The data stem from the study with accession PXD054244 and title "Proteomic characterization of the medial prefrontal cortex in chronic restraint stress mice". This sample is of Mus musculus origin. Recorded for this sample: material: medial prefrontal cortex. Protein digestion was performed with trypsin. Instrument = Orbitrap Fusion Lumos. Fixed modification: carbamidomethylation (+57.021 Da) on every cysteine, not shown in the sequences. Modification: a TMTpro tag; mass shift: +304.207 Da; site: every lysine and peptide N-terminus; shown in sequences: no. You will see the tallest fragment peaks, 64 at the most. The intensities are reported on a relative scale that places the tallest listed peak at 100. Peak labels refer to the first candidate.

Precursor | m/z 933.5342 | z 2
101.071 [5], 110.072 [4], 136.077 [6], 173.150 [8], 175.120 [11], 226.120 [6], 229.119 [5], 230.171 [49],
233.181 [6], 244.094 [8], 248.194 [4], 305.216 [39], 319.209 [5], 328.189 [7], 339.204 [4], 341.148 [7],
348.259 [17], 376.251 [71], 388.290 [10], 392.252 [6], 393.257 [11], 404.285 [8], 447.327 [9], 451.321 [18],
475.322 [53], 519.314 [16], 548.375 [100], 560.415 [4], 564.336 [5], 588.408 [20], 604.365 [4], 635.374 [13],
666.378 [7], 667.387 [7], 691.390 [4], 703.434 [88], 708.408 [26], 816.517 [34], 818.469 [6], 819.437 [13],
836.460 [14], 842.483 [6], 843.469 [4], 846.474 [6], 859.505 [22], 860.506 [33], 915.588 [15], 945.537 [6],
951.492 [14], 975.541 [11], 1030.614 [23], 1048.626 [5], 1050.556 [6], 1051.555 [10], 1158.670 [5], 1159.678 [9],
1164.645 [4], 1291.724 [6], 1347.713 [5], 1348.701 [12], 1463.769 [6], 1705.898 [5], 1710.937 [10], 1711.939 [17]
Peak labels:
101.071 → immonium Q
229.119 → internal-LD
244.094 → internal-DQ
305.216 → whole tag
328.189 → internal-VLD
348.259 → a1
376.251 → b1
447.327 → a2
451.321 → y1
475.322 → b2
548.375 → y2
560.415 → a3
588.408 → b3
703.434 → b4
708.408 → y3
816.517 → b5
819.437 → y4-NH3
836.460 → y4
915.588 → b6
951.492 → y5
1030.614 → b7
1050.556 → y6
1158.670 → b8
Putative peptide: AVLDLVDQCPK, probable
Calculated mass: 1865.0578 Da
Bond coverage: 10 of 10
Protein: UMP-CMP kinase 2, mitochondrial (Cmpk2, Q3U5Q7)
Protein positions: 235-245
Measured neutral mass: 1865.054 Da
Residues whose order the peaks leave open: none